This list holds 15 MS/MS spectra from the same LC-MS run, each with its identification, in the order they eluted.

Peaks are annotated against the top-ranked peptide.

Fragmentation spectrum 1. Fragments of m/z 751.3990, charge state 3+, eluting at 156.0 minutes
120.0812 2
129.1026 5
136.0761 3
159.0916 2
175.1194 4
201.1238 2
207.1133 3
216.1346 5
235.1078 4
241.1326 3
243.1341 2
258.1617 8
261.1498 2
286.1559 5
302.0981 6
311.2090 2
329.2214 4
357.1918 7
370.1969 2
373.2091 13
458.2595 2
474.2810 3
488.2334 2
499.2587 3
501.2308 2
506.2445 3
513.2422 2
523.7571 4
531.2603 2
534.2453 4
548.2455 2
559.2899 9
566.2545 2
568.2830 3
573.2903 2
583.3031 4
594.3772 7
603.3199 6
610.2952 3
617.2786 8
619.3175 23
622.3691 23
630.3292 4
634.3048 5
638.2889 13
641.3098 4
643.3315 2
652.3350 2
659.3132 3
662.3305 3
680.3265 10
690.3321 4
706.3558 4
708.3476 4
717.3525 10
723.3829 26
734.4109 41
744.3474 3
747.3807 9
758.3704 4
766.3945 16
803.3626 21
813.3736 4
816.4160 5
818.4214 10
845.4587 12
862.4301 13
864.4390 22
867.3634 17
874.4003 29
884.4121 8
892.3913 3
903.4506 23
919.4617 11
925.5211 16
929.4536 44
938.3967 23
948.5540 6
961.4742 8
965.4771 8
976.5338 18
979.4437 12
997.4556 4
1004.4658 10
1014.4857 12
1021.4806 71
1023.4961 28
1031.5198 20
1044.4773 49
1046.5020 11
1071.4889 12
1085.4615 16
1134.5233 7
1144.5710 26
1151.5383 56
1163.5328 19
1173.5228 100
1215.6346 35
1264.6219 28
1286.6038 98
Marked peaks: 129.1026 (y1-H2O), 488.2334 (y4-H2O), 506.2445 (y4), 617.2786 (y5-NH3), 622.3691 (b6), 634.3048 (y5), 643.3315 (y18 3+), 747.3807 (y6), 758.3704 (y14-H2O 2+), 818.4214 (y7), 845.4587 (b9-H2O), 919.4617 (y8), 1163.5328 (y10)
Best match: RAPSPLPGSILDETALQETEK
Match probability: 90%
Could also be: -
Apparently also in the isolation window: SKIEDYFPEFAR, 2+, precursor 751.37. Ions: 175.1194 (y1), 216.1346 (b2), 458.2595 (b4), 619.3175 (y5), 929.4536 (y7), 1044.4773 (y8), 1173.5228 (y9), 1286.6038 (y10)

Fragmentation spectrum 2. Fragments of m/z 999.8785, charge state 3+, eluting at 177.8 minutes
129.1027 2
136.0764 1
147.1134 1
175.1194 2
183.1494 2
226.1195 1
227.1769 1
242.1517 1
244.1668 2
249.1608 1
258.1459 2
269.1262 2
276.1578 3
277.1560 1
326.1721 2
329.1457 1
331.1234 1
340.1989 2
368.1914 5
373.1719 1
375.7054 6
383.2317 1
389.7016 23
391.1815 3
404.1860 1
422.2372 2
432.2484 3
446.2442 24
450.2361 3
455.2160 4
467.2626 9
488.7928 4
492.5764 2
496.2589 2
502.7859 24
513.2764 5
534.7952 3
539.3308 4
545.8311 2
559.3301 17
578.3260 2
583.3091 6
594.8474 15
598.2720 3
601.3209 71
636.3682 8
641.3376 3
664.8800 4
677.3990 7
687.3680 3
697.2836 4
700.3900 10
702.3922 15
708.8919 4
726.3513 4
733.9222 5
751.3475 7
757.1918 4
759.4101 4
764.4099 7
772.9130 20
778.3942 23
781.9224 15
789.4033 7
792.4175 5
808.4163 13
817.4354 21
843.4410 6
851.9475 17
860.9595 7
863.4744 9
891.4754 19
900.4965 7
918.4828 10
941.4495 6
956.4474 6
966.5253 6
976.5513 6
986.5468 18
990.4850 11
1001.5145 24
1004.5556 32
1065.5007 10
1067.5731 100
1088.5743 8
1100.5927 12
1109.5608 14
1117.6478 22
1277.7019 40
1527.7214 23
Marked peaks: 129.1027 (y1-H2O), 147.1134 (y1), 227.1769 (int II), 258.1459 (y2-H2O), 269.1262 (int PGN), 276.1578 (y2), 326.1721 (int PID), 368.1914 (int PGNV), 373.1719 (y3-H2O), 389.7016 (b7 2+), 391.1815 (y3), 446.2442 (b8 2+), 455.2160 (int PIDE), 467.2626 (int PGNVV), 496.2589 (b4-NH3), 502.7859 (b9 2+), 513.2764 (b4), 559.3301 (b10 2+), 578.3260 (int PLPGNV), 583.3091 (y5-H2O), 594.8474 (b11 2+), 601.3209 (y5), 636.3682 (b12-H2O 2+), 641.3376 (b6), 664.8800 (b13-H2O 2+), 700.3900 (y6), 708.8919 (b14-NH3 2+), 772.9130 (b15-H2O 2+), 778.3942 (b7), 781.9224 (b15 2+), 817.4354 (b16 2+), 851.9475 (b17-H2O 2+), 860.9595 (b17 2+), 891.4754 (b8), 986.5468 (b9-H2O), 1004.5556 (b9), 1067.5731 (y10), 1117.6478 (b10), 1277.7019 (y12)
Best match: QRLDAGHIILATGSEASPLPGNVVPIDEK
Match probability: 99%
Could also be: -

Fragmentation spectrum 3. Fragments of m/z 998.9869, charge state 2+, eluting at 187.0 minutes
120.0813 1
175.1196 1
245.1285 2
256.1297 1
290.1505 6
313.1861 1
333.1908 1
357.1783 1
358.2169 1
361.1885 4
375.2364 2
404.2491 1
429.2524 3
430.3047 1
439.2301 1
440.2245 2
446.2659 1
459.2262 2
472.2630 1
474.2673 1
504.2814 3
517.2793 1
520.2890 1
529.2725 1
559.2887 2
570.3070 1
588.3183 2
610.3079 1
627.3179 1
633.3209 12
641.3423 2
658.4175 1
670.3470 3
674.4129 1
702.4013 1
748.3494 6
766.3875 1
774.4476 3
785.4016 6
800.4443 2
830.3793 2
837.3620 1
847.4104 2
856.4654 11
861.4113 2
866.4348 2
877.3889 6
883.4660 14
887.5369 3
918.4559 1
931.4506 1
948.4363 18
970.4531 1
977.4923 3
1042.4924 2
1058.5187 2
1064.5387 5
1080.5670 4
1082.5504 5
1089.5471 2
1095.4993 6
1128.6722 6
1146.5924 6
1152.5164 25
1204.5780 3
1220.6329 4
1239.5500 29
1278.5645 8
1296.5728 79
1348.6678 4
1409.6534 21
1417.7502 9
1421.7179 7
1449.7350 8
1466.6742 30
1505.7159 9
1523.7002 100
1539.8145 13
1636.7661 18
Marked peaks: 120.0813 (imm. F), 175.1196 (y1), 290.1505 (b3), 333.1908 (a4), 361.1885 (b4), 375.2364 (y3), 474.2673 (b5), 504.2814 (y4), 570.3070 (b7-H2O), 588.3183 (b7), 633.3209 (y5), 748.3494 (y6), 877.3889 (y7), 948.4363 (y8), 1095.4993 (y9), 1152.5164 (y10), 1239.5500 (y11), 1278.5645 (y12-H2O), 1296.5728 (y12), 1409.6534 (y13), 1466.6742 (y14), 1523.7002 (y15), 1636.7661 (y16)
Best match: AAFALGGLGSGFAEDEETVR
Match probability: 99%
Could also be: -

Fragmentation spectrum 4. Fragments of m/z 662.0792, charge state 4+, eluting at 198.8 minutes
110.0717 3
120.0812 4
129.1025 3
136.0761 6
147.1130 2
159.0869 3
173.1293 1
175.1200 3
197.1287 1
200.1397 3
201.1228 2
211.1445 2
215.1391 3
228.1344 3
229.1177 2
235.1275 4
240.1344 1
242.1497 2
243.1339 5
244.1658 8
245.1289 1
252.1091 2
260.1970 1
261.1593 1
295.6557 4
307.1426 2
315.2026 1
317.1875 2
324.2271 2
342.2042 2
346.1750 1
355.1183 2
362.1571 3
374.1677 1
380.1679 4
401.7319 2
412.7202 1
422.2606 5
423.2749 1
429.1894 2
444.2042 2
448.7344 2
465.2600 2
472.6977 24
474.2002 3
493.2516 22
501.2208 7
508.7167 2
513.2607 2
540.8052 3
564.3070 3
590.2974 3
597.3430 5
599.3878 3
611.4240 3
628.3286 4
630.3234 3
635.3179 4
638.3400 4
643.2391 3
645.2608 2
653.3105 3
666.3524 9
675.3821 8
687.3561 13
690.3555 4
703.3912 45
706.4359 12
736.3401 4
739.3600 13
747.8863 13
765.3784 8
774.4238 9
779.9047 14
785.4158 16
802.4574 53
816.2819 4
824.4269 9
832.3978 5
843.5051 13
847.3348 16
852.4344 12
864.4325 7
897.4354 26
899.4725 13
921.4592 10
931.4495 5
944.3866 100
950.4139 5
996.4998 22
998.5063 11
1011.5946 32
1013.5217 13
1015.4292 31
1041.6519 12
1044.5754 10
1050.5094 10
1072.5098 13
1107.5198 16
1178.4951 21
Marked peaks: 110.0717 (imm. H), 129.1025 (y1-H2O), 136.0761 (imm. Y), 147.1130 (y1), 200.1397 (a2), 228.1344 (b2), 307.1426 (y2), 342.2042 (int LEV), 355.1183 (int C(cam)GH), 444.2042 (y3), 448.7344 (b8-H2O 2+), 472.6977 (y7 2+), 501.2208 (y4), 847.3348 (y6), 897.4354 (b8-NH3), 944.3866 (y7), 996.4998 (b9-NH3), 1013.5217 (b9), 1015.4292 (y8), 1178.4951 (y9)
Best match: QVLQSDKDVLLEVYAPWC(cam)GHC(cam)K
Match probability: 90%
Could also be: -

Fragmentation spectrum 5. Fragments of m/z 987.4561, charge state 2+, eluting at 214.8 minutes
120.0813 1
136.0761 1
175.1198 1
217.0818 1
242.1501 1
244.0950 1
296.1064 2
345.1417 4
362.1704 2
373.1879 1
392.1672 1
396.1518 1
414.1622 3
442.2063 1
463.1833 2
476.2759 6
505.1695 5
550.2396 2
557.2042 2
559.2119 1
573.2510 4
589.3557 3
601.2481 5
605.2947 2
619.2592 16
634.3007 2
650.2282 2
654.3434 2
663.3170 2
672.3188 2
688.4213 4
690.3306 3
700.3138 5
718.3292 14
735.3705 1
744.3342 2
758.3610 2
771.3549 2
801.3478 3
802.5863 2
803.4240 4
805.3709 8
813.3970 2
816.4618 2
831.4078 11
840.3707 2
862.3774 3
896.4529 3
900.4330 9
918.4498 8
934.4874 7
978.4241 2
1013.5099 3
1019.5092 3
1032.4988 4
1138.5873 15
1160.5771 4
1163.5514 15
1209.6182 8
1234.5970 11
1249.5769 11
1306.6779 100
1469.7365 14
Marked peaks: 120.0813 (imm. F), 136.0761 (imm. Y), 217.0818 (b2), 244.0950 (int DQ), 345.1417 (b3), 373.1879 (int PAGF), 476.2759 (y4), 505.1695 (b4), 589.3557 (y5), 650.2282 (b5-H2O), 688.4213 (y6), 735.3705 (y13 2+), 934.4874 (y8), 1138.5873 (y10), 1209.6182 (y11), 1306.6779 (y12), 1469.7365 (y13)
Best match: TDQC(cam)YPAGFMDVISIEK
Match probability: 99%
Could also be: -

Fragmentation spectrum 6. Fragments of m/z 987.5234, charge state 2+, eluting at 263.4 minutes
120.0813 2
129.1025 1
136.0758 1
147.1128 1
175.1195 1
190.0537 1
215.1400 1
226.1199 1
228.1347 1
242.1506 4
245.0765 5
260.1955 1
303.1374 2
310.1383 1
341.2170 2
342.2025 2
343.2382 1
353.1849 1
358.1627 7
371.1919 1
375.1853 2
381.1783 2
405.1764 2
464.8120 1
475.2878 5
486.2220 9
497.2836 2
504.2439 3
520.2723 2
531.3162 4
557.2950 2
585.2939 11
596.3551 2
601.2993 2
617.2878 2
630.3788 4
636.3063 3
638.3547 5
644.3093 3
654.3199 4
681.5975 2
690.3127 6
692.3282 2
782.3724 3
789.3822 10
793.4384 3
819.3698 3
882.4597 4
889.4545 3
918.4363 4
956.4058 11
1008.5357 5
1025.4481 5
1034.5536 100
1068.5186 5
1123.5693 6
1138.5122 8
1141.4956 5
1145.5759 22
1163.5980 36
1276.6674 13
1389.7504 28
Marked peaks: 129.1025 (y1-H2O), 136.0758 (imm. Y), 147.1128 (y1), 228.1347 (int QV), 242.1506 (int LQ), 245.0765 (b2), 341.2170 (int LQV), 353.1849 (int ELQ-H2O), 358.1627 (b3), 371.1919 (int ELQ), 405.1764 (int PGSY), 486.2220 (b4), 504.2439 (int PGSYV), 531.3162 (y5), 557.2950 (a5), 585.2939 (b5), 630.3788 (y6), 793.4384 (y7), 1034.5536 (y10), 1145.5759 (y11-H2O), 1163.5980 (y11), 1276.6674 (y12), 1389.7504 (y13)
Best match: DELQVLLEPGSYVGEVVK
Match probability: 99%
Could also be: -

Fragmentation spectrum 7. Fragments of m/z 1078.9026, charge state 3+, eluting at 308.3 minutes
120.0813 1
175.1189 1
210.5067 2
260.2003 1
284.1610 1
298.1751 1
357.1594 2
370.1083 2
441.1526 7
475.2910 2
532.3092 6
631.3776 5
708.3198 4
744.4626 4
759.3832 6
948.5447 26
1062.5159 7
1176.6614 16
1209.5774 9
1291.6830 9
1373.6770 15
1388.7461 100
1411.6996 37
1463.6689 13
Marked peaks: 120.0813 (imm. F), 260.2003 (y2), 475.2910 (y5), 532.3092 (y6), 631.3776 (y7), 744.4626 (y8), 948.5447 (y10), 1062.5159 (b11), 1176.6614 (y12), 1291.6830 (y13), 1388.7461 (y14)
Best match: IVYGGSVNASNSTELILQPDLDGFLVGGASLK
Match probability: 90%
Could also be: -

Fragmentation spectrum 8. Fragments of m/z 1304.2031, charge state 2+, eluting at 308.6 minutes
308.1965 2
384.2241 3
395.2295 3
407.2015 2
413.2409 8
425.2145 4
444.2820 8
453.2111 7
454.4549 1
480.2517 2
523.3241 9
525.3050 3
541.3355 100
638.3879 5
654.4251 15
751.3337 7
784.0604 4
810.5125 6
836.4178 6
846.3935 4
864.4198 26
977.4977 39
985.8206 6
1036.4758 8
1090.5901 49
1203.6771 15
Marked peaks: 308.1965 (int LPP), 395.2295 (int PPLS), 425.2145 (a4), 444.2820 (y4), 453.2111 (b4), 523.3241 (y5-H2O), 525.3050 (int PSNII), 541.3355 (y5), 638.3879 (int PSNIIL), 654.4251 (y6), 751.3337 (b7), 810.5125 (y8), 864.4198 (b8), 977.4977 (b9), 1090.5901 (b10), 1203.6771 (b11)
Best match: VDTHPSNIILLTC(cam)DAFGVLPPLSK
Match probability: 90%
Could also be: -

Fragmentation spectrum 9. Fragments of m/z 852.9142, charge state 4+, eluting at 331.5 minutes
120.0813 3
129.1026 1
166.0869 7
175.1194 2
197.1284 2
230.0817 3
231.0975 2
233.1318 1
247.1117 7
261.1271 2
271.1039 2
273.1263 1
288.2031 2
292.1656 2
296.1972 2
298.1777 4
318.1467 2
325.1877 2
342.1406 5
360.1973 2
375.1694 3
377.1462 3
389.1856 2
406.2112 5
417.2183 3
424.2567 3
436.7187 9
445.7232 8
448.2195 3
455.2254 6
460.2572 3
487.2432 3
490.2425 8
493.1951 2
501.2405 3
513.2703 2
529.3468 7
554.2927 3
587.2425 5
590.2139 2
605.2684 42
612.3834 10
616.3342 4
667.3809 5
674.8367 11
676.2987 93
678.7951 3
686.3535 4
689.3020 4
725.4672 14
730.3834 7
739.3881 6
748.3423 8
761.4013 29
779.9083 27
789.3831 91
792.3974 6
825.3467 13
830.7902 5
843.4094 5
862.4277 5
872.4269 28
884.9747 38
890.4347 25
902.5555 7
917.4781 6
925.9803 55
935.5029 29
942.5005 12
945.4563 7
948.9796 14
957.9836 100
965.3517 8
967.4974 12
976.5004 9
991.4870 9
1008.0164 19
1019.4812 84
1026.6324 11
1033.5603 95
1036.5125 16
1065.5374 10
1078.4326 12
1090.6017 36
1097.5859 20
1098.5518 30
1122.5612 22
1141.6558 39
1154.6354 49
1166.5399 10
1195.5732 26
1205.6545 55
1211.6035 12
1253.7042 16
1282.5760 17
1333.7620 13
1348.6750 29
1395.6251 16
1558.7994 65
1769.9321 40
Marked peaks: 120.0813 (imm. F), 175.1194 (y1), 231.0975 (int TE), 233.1318 (int IM(ox)-CO), 261.1271 (int IM(ox)), 288.2031 (y2), 292.1656 (int YK), 377.1462 (int FDN), 389.1856 (int IM(ox)Q), 436.7187 (b8-H2O 2+), 445.7232 (b8 2+), 490.2425 (b4), 493.1951 (int TEFD), 501.2405 (b9-H2O 2+), 529.3468 (y4), 605.2684 (b5), 612.3834 (y5-CH4SO), 667.3809 (y11 2+), 676.2987 (b6), 689.3020 (b12-H2O 2+), 725.4672 (y6-CH4SO), 789.3831 (b7), 872.4269 (b8-H2O), 890.4347 (b8), 902.5555 (y7), 925.9803 (y16-CH4SO 2+), 948.9796 (y16-H2O 2+), 957.9836 (y16 2+), 991.4870 (a9), 1019.4812 (b9), 1026.6324 (y9-CH4SO), 1141.6558 (y10-CH4SO), 1166.5399 (b10), 1195.5732 (y20 2+), 1205.6545 (y10), 1333.7620 (y11), 1395.6251 (b12)
Best match: RAFDDAITEFDNVSEDSYKDSTLIM(ox)QLLR
Match probability: 99%
Could also be: -

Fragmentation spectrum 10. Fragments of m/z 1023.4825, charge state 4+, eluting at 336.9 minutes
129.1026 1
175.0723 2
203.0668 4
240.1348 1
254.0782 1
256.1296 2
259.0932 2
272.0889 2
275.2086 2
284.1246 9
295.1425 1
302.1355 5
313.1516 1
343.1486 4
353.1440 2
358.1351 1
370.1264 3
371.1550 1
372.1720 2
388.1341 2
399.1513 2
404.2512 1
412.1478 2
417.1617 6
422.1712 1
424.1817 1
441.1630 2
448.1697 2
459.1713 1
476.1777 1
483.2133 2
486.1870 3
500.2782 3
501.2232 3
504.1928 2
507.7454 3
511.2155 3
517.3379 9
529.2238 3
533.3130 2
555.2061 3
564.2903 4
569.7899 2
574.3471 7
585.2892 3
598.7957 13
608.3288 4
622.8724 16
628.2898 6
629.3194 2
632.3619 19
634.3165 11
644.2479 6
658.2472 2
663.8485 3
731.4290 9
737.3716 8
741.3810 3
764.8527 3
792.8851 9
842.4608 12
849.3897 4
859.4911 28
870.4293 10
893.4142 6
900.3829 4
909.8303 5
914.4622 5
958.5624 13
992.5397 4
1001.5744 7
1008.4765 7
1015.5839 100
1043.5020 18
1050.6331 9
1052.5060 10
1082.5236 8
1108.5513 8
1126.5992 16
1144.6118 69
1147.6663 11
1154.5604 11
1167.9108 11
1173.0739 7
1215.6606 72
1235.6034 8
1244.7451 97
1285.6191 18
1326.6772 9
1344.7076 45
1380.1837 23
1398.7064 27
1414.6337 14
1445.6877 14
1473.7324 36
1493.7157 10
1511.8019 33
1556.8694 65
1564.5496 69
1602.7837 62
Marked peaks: 129.1026 (y1-H2O), 175.0723 (a2), 203.0668 (b2), 259.0932 (int EE), 275.2086 (y2), 284.1246 (b3-H2O), 302.1355 (b3), 358.1351 (int DGGQ), 370.1264 (int EEE-H2O), 388.1341 (int EEE), 399.1513 (b4-H2O), 404.2512 (y3), 417.1617 (b4), 459.1713 (int EEEA), 486.1870 (b5-H2O), 501.2232 (int LEEE), 504.1928 (b5), 517.3379 (y4), 564.2903 (y10-NH3 2+), 608.3288 (y11 2+), 632.3619 (y5), 644.2479 (b7-H2O), 663.8485 (y12-H2O 2+), 731.4290 (y6), 737.3716 (y13 2+), 792.8851 (y14-H2O 2+), 842.4608 (y7-NH3), 859.4911 (y7), 914.4622 (y16-NH3 2+), 958.5624 (y8), 1015.5839 (y9), 1043.5020 (y28 3+), 1108.5513 (y19 2+), 1126.5992 (y10-H2O), 1144.6118 (y10), 1215.6606 (y11), 1326.6772 (y12-H2O), 1344.7076 (y12), 1473.7324 (y13), 1602.7837 (y14)
Best match: DSVDSSASVDGGQQGDLEKLEEEIEEEAEGVQVDLEKK
Match probability: 99%
Could also be: -

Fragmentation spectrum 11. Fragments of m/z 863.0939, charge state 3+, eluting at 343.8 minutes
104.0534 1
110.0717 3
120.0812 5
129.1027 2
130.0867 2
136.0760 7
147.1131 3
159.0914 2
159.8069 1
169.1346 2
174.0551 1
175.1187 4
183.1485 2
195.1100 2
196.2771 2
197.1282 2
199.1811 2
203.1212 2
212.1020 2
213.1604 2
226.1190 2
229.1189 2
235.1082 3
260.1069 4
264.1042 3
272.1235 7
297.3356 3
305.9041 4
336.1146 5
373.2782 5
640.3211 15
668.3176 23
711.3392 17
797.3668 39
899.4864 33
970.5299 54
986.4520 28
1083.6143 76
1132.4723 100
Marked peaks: 104.0534 (imm. M), 110.0717 (imm. H), 129.1027 (y1-H2O), 130.0867 (y1-NH3), 136.0760 (imm. Y), 147.1131 (y1), 235.1082 (int AY), 260.1069 (int MQ), 272.1235 (int AEA), 373.2782 (y3), 640.3211 (a6), 668.3176 (b6), 797.3668 (b7), 899.4864 (y7), 970.5299 (y8), 1083.6143 (y9), 1132.4723 (b10)
Best match: M(ox)VHNGIEYGDMQLIAEAYYLLK
Match probability: 90%
Could also be: -

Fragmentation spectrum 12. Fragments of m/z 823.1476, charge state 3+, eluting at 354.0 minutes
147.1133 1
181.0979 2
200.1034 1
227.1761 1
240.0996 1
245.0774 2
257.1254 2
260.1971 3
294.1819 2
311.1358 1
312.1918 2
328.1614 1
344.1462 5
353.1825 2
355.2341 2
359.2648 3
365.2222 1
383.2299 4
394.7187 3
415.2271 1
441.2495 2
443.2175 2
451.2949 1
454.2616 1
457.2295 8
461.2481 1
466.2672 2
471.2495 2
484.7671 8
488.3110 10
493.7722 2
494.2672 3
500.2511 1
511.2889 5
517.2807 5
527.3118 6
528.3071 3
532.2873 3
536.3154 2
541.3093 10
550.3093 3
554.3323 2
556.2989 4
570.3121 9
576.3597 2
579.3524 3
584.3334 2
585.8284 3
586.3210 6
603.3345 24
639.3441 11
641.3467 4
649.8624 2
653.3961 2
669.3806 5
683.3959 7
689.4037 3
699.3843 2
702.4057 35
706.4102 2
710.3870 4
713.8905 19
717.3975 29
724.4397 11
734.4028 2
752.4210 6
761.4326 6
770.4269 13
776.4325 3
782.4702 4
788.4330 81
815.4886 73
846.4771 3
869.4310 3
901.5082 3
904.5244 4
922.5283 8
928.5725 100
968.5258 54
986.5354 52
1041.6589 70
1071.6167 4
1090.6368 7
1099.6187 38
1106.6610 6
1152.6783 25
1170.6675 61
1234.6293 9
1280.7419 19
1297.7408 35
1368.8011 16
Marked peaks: 147.1133 (y1), 200.1034 (int AQ), 227.1761 (int LL), 245.0774 (int DE), 257.1254 (int QQ), 260.1971 (y2), 294.1819 (int PTL-H2O), 312.1918 (int PTL), 328.1614 (int AQQ), 344.1462 (int VDE), 355.2341 (int QLL), 359.2648 (y3), 383.2299 (int IAPT), 394.7187 (b7 2+), 441.2495 (int LAQQ), 443.2175 (int VDEV), 457.2295 (int LVDE), 484.7671 (b9-H2O 2+), 488.3110 (y4), 493.7722 (b9 2+), 500.2511 (b4-NH3), 511.2889 (int PTLAQ), 517.2807 (b4), 541.3093 (b10-H2O 2+), 550.3093 (b10 2+), 576.3597 (y10-H2O 2+), 585.8284 (b11 2+), 603.3345 (y5), 639.3441 (int PTLAQQ), 641.3467 (b12-NH3 2+), 649.8624 (b12 2+), 653.3961 (b6-CH4SO), 689.4037 (a6), 699.3843 (b6-H2O), 702.4057 (y6), 713.8905 (b13 2+), 717.3975 (b6), 724.4397 (b7-CH4SO), 761.4326 (b14-H2O 2+), 770.4269 (b14 2+), 788.4330 (b7), 815.4886 (y7), 928.5725 (y8), 968.5258 (b9-H2O), 986.5354 (b9), 1041.6589 (y9), 1099.6187 (b10), 1106.6610 (b11-CH4SO), 1152.6783 (y10-NH3), 1170.6675 (b11), 1280.7419 (y11-NH3), 1368.8011 (y12)
Best match: KQM(ox)LSIAPTLAQQLLLVDEVLK
Match probability: 99%
Could also be: -

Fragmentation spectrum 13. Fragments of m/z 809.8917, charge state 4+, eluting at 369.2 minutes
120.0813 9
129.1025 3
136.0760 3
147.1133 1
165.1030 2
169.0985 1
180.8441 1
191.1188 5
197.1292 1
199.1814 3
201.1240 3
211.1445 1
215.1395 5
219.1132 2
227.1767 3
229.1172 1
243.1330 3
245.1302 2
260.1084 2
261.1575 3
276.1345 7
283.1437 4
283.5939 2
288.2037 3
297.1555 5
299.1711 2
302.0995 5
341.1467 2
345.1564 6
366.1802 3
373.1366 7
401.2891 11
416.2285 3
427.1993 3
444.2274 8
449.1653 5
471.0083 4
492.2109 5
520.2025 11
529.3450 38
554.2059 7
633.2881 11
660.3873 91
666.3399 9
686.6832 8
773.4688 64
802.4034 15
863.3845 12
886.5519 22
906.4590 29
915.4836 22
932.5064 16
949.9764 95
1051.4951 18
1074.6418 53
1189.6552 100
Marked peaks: 120.0813 (imm. F), 136.0760 (imm. Y), 191.1188 (a2), 197.1292 (int IT-H2O), 199.1814 (int LI-CO), 215.1395 (int IT), 219.1132 (b2), 227.1767 (int LI), 245.1302 (int IM), 260.1084 (int MQ), 288.2037 (y2), 302.0995 (int DDA), 401.2891 (y3), 449.1653 (b4), 492.2109 (a5), 520.2025 (b5), 529.3450 (y4), 633.2881 (b6), 660.3873 (y5), 773.4688 (y6), 863.3845 (b8), 886.5519 (y7), 906.4590 (y15 2+), 949.9764 (y16 2+), 1074.6418 (y9), 1189.6552 (y10)
Best match: AFDDAITEFDNVSEDSYKDSTLIMQLLR
Match probability: 99%
Could also be: -

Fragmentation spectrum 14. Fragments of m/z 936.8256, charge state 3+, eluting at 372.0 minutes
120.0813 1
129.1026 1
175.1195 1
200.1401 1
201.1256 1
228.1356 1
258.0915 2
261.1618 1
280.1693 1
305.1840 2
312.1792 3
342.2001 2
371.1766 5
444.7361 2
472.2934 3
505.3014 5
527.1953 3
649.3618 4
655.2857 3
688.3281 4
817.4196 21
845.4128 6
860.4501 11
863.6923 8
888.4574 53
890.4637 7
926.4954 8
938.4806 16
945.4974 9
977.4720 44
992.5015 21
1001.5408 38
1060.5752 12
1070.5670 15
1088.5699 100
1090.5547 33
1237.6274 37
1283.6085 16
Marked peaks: 120.0813 (imm. F), 129.1026 (y1-H2O), 201.1256 (y4-NH3 2+), 258.0915 (int PC(cam)), 261.1618 (int IF), 305.1840 (y3), 371.1766 (int PC(cam)L), 444.7361 (b8 2+), 505.3014 (y5), 817.4196 (b7), 845.4128 (y8-NH3), 888.4574 (b8), 977.4720 (y9), 1001.5408 (b9), 1060.5752 (a10), 1070.5670 (b10-H2O), 1088.5699 (b10), 1090.5547 (y10), 1237.6274 (y11)
Best match: RIFEEAAALSPC(cam)LLFIDEIDSIASK
Match probability: 90%
Could also be: -

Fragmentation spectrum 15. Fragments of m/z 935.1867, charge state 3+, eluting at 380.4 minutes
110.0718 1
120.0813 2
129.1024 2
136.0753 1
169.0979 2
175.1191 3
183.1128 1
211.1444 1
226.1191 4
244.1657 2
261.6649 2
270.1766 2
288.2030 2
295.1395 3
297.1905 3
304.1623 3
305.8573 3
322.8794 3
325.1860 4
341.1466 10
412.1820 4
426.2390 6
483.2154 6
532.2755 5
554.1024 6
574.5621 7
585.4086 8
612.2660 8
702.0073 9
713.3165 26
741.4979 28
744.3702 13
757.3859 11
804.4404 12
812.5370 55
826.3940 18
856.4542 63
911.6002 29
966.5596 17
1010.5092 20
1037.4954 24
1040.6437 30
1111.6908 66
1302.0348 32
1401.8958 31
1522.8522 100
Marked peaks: 120.0813 (imm. F), 129.1024 (a2), 169.0979 (int PA), 175.1191 (y1), 211.1444 (int LP), 226.1191 (int PQ), 288.2030 (y2), 304.1623 (b3), 325.1860 (int VPQ), 341.1466 (int PDQ), 412.1820 (int PDQA), 483.2154 (int PDQAA), 532.2755 (b5), 585.4086 (y5), 741.4979 (y7), 757.3859 (b8), 812.5370 (y8), 856.4542 (b9), 911.6002 (y9), 1040.6437 (y10), 1111.6908 (y11), 1522.8522 (y15)
Best match: VGFIDPAGVPQSLPDQAAEVAGVLLALR
Match probability: 90%
Could also be: -

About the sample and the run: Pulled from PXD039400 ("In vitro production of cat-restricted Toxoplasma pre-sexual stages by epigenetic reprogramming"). Species in the dataset: Homo sapiens and Toxoplasma gondii RH. Infected human fibroblasts were lysed in cell lysis buffer. Proteins were stacked on a NuPAGE gel and digested in-gel with trypsin. NanoLC-MS/MS used a 200 cm µPAC column, a 360-min gradient and a Q Exactive HF. Recorded for this sample: strain: RH AP2XII-1 mAID / AP2XI-2 mAID; material: infected human foreskin fibroblast cells; genotype: AP2XII-1 and AP2XI-2 conditional double knockdown (auxin-inducible degron); treatment: indole-3-acetic acid (AP2 depletion); time: 48 h; medium: DMEM with 10% fetal bovine serum. Protease for the digest: trypsin. Spectra from Q Exactive HF.